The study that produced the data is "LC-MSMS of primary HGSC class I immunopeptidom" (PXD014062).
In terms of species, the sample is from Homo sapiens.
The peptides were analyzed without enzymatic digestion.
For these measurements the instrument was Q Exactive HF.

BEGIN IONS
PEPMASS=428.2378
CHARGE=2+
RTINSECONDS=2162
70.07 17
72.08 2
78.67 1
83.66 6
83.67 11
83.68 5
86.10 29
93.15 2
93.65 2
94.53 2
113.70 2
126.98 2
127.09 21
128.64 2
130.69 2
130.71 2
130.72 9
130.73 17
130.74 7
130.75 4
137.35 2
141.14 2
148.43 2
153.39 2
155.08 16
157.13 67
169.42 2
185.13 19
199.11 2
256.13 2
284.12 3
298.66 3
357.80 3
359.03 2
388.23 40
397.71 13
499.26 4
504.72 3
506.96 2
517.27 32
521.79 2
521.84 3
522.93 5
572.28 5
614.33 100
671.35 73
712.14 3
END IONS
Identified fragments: 70.07 [Imm-P], 72.08 [Imm-V], 86.10 [Imm-L/I], 127.09 [internal GP-CO], 155.08 [internal GP], 157.13 [a2], 185.13 [b2], 284.12 [internal GPE], 298.66 [y6-H2O++], 388.23 [y4], 499.26 [y5-H2O], 517.27 [y5], 614.33 [y6], 671.35 [y7]
Call: ALGPEGGRV [0.99]
PTMs: none
Matched intensity: 77%
Bond coverage: 4 of 8
Protein match: Transcription factor SOX-17 (SOX17, Q9H6I2)
Location: 166-174
Taxon: Homo sapiens
Observed mass: 854.461 Da